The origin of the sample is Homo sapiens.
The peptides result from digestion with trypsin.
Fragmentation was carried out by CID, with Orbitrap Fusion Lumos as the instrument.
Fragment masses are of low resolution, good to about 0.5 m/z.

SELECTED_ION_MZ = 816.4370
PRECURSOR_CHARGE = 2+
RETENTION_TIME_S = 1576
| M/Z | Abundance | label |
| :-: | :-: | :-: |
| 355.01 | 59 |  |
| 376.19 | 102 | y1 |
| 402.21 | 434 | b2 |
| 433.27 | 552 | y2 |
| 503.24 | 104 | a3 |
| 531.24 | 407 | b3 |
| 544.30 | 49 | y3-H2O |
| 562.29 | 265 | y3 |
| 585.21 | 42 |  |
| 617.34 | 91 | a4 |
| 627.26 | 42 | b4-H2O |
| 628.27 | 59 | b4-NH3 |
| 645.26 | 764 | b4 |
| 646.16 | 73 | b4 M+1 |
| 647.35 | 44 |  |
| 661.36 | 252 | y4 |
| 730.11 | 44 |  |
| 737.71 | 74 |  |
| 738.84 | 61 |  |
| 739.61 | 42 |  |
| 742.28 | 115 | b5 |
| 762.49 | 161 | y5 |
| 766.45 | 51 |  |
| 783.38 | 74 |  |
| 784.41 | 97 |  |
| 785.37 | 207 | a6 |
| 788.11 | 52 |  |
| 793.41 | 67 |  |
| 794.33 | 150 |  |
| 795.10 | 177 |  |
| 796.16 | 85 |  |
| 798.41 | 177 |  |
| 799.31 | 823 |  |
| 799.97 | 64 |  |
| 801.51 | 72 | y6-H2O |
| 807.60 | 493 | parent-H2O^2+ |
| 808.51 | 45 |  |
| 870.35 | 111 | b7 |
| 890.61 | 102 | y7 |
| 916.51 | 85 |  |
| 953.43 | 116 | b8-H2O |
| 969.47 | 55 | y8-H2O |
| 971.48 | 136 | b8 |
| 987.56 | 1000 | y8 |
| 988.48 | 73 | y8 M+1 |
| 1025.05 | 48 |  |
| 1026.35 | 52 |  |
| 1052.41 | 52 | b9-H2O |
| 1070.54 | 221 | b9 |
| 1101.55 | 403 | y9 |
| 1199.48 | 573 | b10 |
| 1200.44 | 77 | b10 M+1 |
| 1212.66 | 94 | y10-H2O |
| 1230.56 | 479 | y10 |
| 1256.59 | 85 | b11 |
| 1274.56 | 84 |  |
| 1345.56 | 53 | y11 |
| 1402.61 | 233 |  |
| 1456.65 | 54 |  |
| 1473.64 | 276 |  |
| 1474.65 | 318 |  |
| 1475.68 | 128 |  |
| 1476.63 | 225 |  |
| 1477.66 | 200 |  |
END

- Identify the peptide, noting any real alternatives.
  {"[+229.1629]-GDENPAGTVEGK[+229.1629]": "firm"}

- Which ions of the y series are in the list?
  y1, y2, y3, y4, y5, y7, y8, y9, y10 and y11.

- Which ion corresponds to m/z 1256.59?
  The signal at m/z 1256.59 is annotated b11: the first 11 residues (GDENPAGTVEG), charge 1+.